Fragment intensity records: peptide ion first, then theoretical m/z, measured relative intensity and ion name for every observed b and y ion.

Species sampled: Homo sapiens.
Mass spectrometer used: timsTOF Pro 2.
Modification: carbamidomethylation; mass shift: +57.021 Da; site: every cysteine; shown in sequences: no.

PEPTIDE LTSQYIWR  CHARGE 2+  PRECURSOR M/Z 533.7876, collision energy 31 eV
361.198	0.376 y2
474.282	0.947 y3
637.346	0.481 y4
765.404	0.654 y5
852.436	1.000 y6
953.484	0.098 y7

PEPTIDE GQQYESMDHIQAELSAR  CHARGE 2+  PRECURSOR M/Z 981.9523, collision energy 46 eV
333.188	0.436 y3
446.272	0.376 y4
477.209	0.402 b4
646.352	0.487 y6
774.410	1.000 y7
824.324	0.923 b7
887.495	0.803 y8
939.351	0.205 b8
1024.553	0.735 y9
1076.410	0.598 b9
1139.580	0.649 y10
1189.494	0.376 b10
1270.621	0.436 y11
1317.553	0.487 b11
1357.653	0.256 y12

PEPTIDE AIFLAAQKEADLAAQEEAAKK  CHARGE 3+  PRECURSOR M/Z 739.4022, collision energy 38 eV
275.208	0.363 y2
332.197	0.368 b3
346.245	0.373 y3
402.217	0.397 y7²⁺
417.282	0.495 y4
437.735	0.441 y8²⁺
445.281	1.000 b4
473.254	0.412 y9²⁺
516.318	0.265 b5
529.796	0.402 y10²⁺
546.325	0.309 y5
579.811	0.569 b11²⁺
587.355	0.132 b6
636.353	0.456 b12²⁺
675.367	0.274 y6
715.414	0.338 b7
751.396	0.265 y14²⁺
803.426	0.270 y7
815.426	0.402 y15²⁺
835.941	0.309 b16²⁺
843.509	0.191 b8
850.944	0.377 y16²⁺
874.463	0.172 y8
886.463	0.760 y17²⁺
943.005	0.515 y18²⁺
945.500	0.441 y9
972.551	0.328 b9
1016.539	0.206 y19²⁺
1043.588	0.235 b10
1058.584	0.230 y10
1158.615	0.456 b11
1173.611	0.353 y11
1244.648	0.309 y12
1271.699	0.260 b12
1342.737	0.225 b13
1373.691	0.113 y13
1501.786	0.186 y14

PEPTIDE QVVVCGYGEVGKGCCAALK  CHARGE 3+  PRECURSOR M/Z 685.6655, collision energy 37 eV
228.134	0.562 b2
260.197	0.581 y2
327.203	0.363 b3
331.234	0.337 y3
402.271	0.419 y4
426.271	0.444 b4
482.739	0.806 y9²⁺
532.273	0.481 y10²⁺
586.302	0.306 b5
596.794	0.394 y11²⁺
625.305	0.619 y12²⁺
706.837	0.600 y13²⁺
722.332	0.500 y6
735.347	1.000 y14²⁺
779.354	0.494 y7
815.363	0.725 y15²⁺
864.897	0.562 y16²⁺
907.449	0.369 y8
914.431	0.387 y17²⁺
963.965	0.494 y18²⁺
964.470	0.387 y9
1063.539	0.150 y10
1192.581	0.431 y11
1249.603	0.337 y12
1469.688	0.238 y14

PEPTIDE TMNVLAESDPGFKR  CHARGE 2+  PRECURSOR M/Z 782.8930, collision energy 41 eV
347.138	0.599 b3
446.207	0.651 b4
559.291	0.816 b5
604.357	1.000 y5
630.328	0.428 b6
719.383	0.454 y6
759.371	0.388 b7
806.416	0.619 y7
846.403	0.415 b8
935.458	0.559 y8
961.430	0.368 b9
1006.495	0.474 y9
1119.579	0.480 y10
1218.648	0.316 y11
1332.691	0.428 y12
1463.731	0.388 y13